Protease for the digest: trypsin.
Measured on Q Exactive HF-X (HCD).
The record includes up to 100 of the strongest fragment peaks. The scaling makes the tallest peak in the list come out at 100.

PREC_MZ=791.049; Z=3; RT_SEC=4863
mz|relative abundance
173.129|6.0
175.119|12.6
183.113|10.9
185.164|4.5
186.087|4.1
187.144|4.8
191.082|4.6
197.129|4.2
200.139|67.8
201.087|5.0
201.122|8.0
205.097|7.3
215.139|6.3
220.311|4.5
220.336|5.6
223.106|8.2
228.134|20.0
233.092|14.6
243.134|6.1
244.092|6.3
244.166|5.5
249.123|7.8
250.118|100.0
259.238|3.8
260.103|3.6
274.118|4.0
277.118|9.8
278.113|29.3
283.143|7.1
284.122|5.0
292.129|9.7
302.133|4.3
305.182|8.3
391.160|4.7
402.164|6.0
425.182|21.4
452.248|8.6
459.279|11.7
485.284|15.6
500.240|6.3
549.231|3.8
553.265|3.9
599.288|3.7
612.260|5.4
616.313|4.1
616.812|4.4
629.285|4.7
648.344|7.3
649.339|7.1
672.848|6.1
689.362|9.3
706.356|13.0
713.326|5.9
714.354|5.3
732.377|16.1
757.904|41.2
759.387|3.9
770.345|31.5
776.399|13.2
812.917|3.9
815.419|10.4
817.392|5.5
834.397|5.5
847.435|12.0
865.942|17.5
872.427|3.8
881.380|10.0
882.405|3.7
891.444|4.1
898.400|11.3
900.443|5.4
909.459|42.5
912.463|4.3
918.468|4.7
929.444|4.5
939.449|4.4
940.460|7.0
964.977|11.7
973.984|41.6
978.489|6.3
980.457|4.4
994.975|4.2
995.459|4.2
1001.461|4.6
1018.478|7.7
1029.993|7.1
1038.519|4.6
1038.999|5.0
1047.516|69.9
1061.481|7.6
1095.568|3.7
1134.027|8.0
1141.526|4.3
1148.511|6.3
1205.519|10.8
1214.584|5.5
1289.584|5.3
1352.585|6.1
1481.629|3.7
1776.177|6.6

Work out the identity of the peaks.
- y_1, 175.119
- internal FE-CO, 249.123
- a_2, 250.118
- b_2-H2O, 260.103
- internal FE, 277.118
- b_2, 278.113
- internal VDS-H2O, 284.122
- internal VDS, 302.133
- b_3, 425.182
- y_3, 459.279
- y_10^2, 616.313
- y_10^2 M+1, 616.812
- y_11^2, 672.848
- y_6, 732.377
- y_13^2, 757.904
- y_14^2, 815.419
- y_15^2, 865.942
- y_16^2, 909.459
- y_8-NH3, 929.444
- y_17-H2O^2, 964.977
- y_17^2, 973.984
- y_18-H2O^2, 1038.519
- y_18-NH3^2, 1038.999
- y_18^2, 1047.516
- y_10-NH3, 1214.584

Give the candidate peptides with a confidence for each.
NYFESTDGLIWVVDSADRQR (prob. 99%)
Probably mixed in: NISANEFLEFGSYQGNM[Oxidation]FGTK (3+), giving b_2 228.134, y_3 305.182, y_4 452.248, y_5 599.288, b_6 629.285, y_6 713.326, y_7 770.345, b_9 1018.478, y_10 1148.511, y_11 1205.519, y_12 1352.585, y_13 1481.629